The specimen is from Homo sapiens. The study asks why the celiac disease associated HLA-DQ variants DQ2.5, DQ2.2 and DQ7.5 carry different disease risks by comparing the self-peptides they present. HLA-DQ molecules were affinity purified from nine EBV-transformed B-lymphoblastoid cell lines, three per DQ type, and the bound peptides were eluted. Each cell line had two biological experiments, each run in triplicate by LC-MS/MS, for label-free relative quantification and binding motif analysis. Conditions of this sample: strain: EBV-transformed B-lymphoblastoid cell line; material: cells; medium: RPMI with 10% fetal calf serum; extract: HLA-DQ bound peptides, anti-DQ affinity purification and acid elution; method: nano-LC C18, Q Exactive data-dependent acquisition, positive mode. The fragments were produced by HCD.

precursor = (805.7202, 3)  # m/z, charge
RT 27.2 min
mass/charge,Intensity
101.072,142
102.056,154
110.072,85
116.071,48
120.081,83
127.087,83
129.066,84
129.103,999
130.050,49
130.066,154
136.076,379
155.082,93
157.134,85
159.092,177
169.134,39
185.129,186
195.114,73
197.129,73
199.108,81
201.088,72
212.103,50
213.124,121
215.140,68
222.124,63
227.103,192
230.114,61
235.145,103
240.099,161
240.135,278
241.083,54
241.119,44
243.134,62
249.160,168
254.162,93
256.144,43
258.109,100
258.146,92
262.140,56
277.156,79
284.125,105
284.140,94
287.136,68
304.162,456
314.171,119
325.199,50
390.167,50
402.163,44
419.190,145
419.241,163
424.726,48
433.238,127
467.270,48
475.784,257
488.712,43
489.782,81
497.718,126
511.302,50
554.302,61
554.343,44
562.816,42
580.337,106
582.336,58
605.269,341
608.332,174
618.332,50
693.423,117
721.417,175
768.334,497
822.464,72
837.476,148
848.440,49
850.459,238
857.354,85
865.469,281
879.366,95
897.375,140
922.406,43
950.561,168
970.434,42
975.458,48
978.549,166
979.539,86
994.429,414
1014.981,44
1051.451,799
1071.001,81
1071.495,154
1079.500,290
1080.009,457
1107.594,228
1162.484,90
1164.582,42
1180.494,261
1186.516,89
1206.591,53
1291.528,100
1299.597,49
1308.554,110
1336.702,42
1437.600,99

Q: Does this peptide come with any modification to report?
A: No, there is none to report.

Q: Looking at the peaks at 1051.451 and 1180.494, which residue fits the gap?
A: Here the gap is 129.043, a match for glutamate (E) with its residue mass of 129.043.

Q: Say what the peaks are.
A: 304.162 = y2 +RE, 419.190 = y3 +D, 605.269 = y4 +W, 768.334 = y5 +Y, 897.375 = y6 +E, 994.429 = y7 +P, 497.718 = y7²⁺, 1051.451 = y8 +G, 1180.494 = y9 +E, 1308.554 = y10 +Q, 1437.600 = y11 +E, 1079.500 = y17²⁺, 258.146 = b2 +KE, 511.302 = b4 +PR, 582.336 = b5 +A, 865.469 = b7 +PW, 433.238 = b7²⁺, 978.549 = b8 +I, 489.782 = b8²⁺, 1107.594 = b9 +E, 554.302 = b9²⁺, 618.332 = b10²⁺ +Q, 130.050 = y1-H2O, 287.136 = y2-NH3, 402.163 = y3-NH3, 879.366 = y6-H2O, 488.712 = y7-H2O²⁺, 1162.484 = y9-H2O, 1291.528 = y10-NH3, 1071.001 = y17-NH3²⁺, 240.135 = b2-H2O, 241.119 = b2-NH3, 848.440 = b7-NH3, 424.726 = b7-NH3²⁺, 554.343 = a5, 837.476 = a7, 950.561 = a8, 127.087 = internal GP-CO, 155.082 = internal GP, 199.108 = internal EP-CO, 215.140 = internal IE-CO, 227.103 = internal EP, 230.114 = internal EQ-CO, 240.099 = internal EQ-H2O, 243.134 = internal IE, 254.162 = internal PR, 256.144 = internal PW-CO, 258.109 = internal EQ, 284.125 = internal EGP, 284.140 = internal PW, 325.199 = internal PRA, 390.167 = internal PEY, 608.332 = internal PRAPW, 721.417 = internal PRAPWI, 101.072 = imm. Q, 102.056 = imm. E, 136.076 = imm. Y, 159.092 = imm. W, 1071.495 = y17-NH3²⁺ iso1, 1080.009 = y17²⁺ iso1

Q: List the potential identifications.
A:
- KEPRAPWIEQEGPEYWDRE [0.99]

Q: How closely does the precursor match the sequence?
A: Computed m/z 805.7170, giving +4.0 ppm error.

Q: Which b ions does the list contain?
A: b2, b4, b5, b7, b8, b9 and b10.

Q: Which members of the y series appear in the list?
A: y2, y3, y4, y5, y6, y7, y8, y9, y10, y11 and y17.

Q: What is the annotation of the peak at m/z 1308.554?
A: The peak at m/z 1308.554 comes from y10, that is, the last 10 residues (QEGPEYWDRE), charge 1+.